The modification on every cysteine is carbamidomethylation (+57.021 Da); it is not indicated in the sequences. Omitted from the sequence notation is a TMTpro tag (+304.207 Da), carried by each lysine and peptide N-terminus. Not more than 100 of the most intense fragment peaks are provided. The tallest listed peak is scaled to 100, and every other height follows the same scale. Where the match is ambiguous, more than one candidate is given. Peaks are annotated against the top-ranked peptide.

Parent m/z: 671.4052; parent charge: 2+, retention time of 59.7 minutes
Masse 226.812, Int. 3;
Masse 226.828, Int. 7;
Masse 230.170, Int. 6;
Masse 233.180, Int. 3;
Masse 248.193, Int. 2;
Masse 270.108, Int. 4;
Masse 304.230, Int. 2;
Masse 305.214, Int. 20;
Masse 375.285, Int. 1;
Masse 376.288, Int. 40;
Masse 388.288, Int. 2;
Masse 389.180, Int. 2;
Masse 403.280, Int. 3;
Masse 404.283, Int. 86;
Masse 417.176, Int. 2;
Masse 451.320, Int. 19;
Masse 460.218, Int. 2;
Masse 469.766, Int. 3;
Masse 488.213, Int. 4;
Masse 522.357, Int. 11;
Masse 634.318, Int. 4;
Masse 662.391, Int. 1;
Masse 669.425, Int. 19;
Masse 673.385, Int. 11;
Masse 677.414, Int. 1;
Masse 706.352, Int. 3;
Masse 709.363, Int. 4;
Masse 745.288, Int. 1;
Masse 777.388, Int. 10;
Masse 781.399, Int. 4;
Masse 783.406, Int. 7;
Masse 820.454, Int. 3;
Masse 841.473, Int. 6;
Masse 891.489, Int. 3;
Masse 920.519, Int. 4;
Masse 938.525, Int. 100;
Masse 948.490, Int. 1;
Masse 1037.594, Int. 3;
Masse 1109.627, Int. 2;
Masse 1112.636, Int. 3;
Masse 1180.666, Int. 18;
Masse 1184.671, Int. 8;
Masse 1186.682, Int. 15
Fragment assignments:
* 451.320 = y(1) +K
* 522.357 = y(2) +A
* 669.425 = y(3) +F
* 841.473 = y(5) +GD
* 938.525 = y(6) +P
* 469.766 = y(6)++
* 404.283 = b(1) +V
* 673.385 = b(4) +PGD
* 820.454 = b(5) +F
* 891.489 = b(6) +A
* 920.519 = y(6)-H2O
* 376.288 = a(1)
* 270.108 = int PGD
* 417.176 = int PGDF
* 488.213 = int PGDFA
* 305.214 = whole tag
Top hit: VPGDFAK - 0.99
Formula: C50[13C]14H102N10[15N]4O16
Monoisotopic mass: 1340.7949 Da
Error: +0.7 ppm
Observed mass: 1340.796 Da
Residues the ladder does not order: G3-D4

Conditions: Proteins were cut into peptides with trypsin. Instrument | Orbitrap Fusion Lumos.